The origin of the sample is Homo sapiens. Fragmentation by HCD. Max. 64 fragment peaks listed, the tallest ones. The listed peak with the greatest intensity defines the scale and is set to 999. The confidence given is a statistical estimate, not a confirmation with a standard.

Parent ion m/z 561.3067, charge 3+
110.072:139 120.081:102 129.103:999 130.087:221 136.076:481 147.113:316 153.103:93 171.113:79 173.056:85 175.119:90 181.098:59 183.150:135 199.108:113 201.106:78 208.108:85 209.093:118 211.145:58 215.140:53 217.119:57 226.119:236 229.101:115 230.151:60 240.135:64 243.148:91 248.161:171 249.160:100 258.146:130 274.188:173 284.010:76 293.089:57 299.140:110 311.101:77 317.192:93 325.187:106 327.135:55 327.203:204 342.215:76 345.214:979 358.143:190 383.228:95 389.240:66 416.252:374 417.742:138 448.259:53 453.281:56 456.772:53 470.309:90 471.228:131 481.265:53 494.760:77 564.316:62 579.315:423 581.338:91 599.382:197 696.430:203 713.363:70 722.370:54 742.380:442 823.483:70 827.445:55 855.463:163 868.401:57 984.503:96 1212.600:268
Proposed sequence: KVNKPMELYYAPTK (confidence 99%)
Modified residues: none
Calculated mass: 1680.8909 Da
Precursor mass error: +4.4 ppm
Protein match: E3 ubiquitin-protein ligase RING2 (RNF2, Q99496)
Residues: 320-333
Residues whose order the peaks leave open: K1-N3, P5-M6
Fragment annotation: y1-H2O = 129.103 | y3 = 345.214 | imm. Y = 136.076 | y6 = 742.380 | y5 = 579.315 | y4 = 416.252 | y1 = 147.113 | y10 = 1212.600 | y1-NH3 = 130.087 | y3-H2O = 327.203 | int(PME) = 358.143 | y2 = 248.161 | y7 = 855.463 | int(PMEL) = 471.228 | int(PM) = 229.101 | int(PT) = 199.108 | int(YY-CO) = 299.140 | b3-NH3 = 325.187 | y8 = 984.503 | int(NK) = 243.148 | b4 = 470.309 | int(PT-CO) = 171.113 | int(PM-CO) = 201.106 | b3 = 342.215 | y2-H2O = 230.151 | int(PT-H2O) = 181.098 | b2-NH3 = 211.145 | b4-NH3 = 453.281 | int(YY) = 327.135 | b7 = 827.445